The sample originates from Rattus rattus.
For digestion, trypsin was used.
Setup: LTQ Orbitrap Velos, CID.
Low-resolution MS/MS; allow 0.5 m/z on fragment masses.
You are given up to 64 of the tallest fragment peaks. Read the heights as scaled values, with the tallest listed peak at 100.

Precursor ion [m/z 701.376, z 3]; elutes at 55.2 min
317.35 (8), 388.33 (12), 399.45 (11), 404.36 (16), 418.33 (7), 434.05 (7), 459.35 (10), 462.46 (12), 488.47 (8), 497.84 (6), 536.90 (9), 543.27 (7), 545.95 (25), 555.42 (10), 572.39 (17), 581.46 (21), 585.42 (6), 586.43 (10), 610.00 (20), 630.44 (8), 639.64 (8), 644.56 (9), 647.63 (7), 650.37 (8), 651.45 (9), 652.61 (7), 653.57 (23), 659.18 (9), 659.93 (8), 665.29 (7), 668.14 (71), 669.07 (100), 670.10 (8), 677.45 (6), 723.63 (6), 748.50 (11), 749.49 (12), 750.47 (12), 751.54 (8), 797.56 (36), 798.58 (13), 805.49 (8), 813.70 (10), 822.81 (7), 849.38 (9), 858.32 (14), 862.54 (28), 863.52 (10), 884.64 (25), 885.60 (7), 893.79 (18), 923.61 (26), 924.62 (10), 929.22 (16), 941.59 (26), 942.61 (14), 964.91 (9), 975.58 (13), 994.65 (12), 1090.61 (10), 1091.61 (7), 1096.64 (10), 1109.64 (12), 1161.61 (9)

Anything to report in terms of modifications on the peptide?
Yep: an iTRAQ 8-plex tag on the N-terminus.

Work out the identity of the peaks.
  317.35 y_3 +AAR
  388.33 y_4 +A
  459.35 y_5 +A
  572.39 y_6 +L
  797.56 y_8 +PQ
  399.45 y_8(2+)
  941.59 y_10 +GS
  404.36 b_1 +[iTRAQ8plex]-V
  677.45 b_4 +GSE
  748.50 b_5 +A
  805.49 b_6 +G
  862.54 b_7 +G
  975.58 b_8 +L
  1090.61 b_9 +D
  1161.61 b_10 +A
  581.46 b_10(2+)
  610.00 b_11(2+) +G
  653.57 b_12(2+) +S
  858.32 b_16(2+)
  893.79 b_17(2+) +A
  929.22 b_18(2+) +A
  964.91 b_19(2+) +A
  923.61 y_10-H2O
  462.46 y_10-H2O(2+)
  994.65 y_11-H2O
  497.84 y_11-H2O(2+)
  1109.64 y_12-H2O
  669.07 y_15-H2O(2+)
  644.56 b_12-H2O(2+)
  813.70 b_15-H2O(2+)
  555.42 y_6-NH3 or y_12-H2O(2+)
  884.64 y_9 or b_17-H2O(2+)
  798.58 y_8+i
  863.52 b_7+i
  924.62 y_10-H2O+i
  942.61 y_10+i
  1091.61 b_9+i

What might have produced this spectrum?
[iTRAQ8plex]-VGSEAGGLDAGSPQLAAAAR
Estimated confidence: very strong, 99%